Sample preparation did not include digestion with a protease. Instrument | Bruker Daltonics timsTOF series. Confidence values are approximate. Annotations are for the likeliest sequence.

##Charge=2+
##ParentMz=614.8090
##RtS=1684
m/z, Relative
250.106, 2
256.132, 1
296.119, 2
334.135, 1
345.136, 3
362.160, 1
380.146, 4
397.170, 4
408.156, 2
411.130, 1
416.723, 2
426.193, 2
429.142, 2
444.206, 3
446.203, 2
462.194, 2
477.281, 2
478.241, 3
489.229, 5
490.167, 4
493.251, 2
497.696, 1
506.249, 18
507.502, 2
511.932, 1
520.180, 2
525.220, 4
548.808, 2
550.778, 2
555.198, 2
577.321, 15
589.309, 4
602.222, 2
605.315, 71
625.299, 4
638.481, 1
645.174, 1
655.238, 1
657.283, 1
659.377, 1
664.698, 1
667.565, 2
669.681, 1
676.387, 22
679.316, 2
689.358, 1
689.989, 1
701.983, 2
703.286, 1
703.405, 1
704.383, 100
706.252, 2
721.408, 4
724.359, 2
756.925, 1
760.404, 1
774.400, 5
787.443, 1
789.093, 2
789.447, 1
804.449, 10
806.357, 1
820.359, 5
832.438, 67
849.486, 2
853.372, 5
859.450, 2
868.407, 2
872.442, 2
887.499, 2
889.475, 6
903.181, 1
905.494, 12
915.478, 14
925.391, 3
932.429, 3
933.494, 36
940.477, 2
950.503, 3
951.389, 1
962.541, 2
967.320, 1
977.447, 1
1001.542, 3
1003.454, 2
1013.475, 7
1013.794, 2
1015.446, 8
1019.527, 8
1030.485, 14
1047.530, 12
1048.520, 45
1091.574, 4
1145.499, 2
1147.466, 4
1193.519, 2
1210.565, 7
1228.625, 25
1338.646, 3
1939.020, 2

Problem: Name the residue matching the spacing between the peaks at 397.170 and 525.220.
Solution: Gap: 128.050 | Match: glutamine (Q) | Residue mass: 128.059

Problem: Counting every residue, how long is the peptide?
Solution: 9 amino acid residues.

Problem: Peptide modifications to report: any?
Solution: No modifications to list.

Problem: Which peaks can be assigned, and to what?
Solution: 296.119: y2; 397.170: y3; 525.220: y4; 506.249: b3; 605.315: b4; 704.383: b5; 832.438: b6; 416.723: b6++; 933.494: b7; 1047.530: b8; 380.146: y3-NH3; 868.407: y7-H2O; 489.229: b3-NH3; 915.478: b7-H2O; 1030.485: b8-NH3; 577.321: a4; 676.387: a5; 804.449: a6; 905.494: a7; 1019.527: a8

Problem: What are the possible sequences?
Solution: RWYVVQTNY 99%

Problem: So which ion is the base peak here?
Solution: The signal at m/z 704.383 corresponds to b5, namely the first 5 residues (RWYVV), charge 1+.

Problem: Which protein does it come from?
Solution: Acid ceramidase (ASAH1, Q13510), residues 313 to 321.